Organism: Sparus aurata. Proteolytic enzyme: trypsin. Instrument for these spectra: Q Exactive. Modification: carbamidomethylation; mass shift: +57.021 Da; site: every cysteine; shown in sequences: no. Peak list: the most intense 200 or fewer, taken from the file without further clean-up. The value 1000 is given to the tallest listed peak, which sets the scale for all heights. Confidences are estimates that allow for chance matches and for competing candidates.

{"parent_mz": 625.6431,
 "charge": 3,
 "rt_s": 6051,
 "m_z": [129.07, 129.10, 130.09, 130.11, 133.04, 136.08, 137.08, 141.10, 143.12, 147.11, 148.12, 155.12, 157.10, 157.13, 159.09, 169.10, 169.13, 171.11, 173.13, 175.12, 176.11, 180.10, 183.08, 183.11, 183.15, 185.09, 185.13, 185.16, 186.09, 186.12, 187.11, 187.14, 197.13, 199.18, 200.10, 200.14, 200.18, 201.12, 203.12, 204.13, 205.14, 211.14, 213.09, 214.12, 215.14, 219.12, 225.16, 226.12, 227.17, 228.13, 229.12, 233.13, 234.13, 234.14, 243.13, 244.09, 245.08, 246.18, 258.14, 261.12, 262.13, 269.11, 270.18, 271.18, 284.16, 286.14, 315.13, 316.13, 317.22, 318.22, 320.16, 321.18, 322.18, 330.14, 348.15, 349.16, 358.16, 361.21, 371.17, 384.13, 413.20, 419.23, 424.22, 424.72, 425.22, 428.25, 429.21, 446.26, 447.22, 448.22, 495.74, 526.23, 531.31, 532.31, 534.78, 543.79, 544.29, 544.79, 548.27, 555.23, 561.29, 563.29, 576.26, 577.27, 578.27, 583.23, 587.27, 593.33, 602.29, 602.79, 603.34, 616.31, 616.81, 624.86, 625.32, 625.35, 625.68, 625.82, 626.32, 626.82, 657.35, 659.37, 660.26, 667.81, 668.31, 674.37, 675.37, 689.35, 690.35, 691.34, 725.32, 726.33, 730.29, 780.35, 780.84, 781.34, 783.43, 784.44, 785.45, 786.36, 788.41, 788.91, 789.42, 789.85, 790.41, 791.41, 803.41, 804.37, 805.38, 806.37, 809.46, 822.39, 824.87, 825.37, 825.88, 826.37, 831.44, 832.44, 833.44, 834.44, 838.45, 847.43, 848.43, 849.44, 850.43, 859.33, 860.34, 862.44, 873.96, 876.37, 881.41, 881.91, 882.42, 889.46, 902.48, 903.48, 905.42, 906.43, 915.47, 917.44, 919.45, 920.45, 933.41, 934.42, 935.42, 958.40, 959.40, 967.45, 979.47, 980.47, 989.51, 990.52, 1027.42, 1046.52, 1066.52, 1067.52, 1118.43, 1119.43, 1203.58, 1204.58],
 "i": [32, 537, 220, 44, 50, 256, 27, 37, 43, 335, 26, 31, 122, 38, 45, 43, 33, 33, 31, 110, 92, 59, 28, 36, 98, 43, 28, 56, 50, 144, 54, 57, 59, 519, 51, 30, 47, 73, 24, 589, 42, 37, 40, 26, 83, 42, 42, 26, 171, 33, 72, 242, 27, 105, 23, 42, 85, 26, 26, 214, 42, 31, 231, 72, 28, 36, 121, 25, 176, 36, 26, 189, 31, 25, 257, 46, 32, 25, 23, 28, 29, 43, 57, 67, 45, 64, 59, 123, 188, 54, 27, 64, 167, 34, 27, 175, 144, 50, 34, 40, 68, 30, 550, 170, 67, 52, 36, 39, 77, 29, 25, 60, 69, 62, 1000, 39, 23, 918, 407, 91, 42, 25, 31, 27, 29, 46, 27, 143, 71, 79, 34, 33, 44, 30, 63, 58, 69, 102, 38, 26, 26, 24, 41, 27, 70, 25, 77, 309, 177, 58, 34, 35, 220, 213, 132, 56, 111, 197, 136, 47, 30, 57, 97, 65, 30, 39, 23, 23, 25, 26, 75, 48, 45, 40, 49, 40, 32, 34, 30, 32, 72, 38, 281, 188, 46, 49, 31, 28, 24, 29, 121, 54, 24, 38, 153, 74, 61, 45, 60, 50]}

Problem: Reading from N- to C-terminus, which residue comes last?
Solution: K = lysine.

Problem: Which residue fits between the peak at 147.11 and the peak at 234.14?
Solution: It works out to 87.03, which fits serine (S) (residue mass 87.03).

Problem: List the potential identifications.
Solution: LLAQDMHFEVCPISSK - 0.99

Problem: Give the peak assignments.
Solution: 129.10 y1-H2O; 130.09 y1-NH3; 130.11 y1-H2O iso1; 133.04 immonium C(cam); 147.11 y1; 148.12 y1 iso1; 199.18 a2; 200.18 a2 iso1; 227.17 b2; 234.14 y2; 315.13 internal-AQD; 316.13 internal-AQD iso1; 321.18 y3; 322.18 y3 iso1; 371.17 internal-CPI; 384.13 internal-DMH; 531.31 y5; 532.31 y5 iso1; 602.29 y10++; 602.79 y10++ iso1; 667.81 y11++; 668.31 y11++ iso1; 691.34 y6; 725.32 y12++; 780.35 y13-H2O++; 780.84 y13-NH3++; 781.34 y13-NH3++ iso1; 790.41 y7; 791.41 y7 iso1; 824.87 y14++; 825.37 y14++ iso1; 825.88 y14++ iso2; 826.37 y14++ iso3; 881.41 y15++; 881.91 y15++ iso1; 882.42 y15++ iso2; 919.45 y8; 920.45 y8 iso1; 1066.52 y9; 1067.52 y9 iso1; 1203.58 y10; 1204.58 y10 iso1

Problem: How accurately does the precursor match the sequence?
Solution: A theoretical m/z of 625.6428 puts the error at +0.4 ppm.

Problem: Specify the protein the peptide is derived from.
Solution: Adenosine deaminase (ADA, A0A671UZQ4), residues 324 to 339.

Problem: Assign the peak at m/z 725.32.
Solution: mz=725.32; ion=y12++; description=the last 12 residues (DMHFEVCPISSK), charge 2+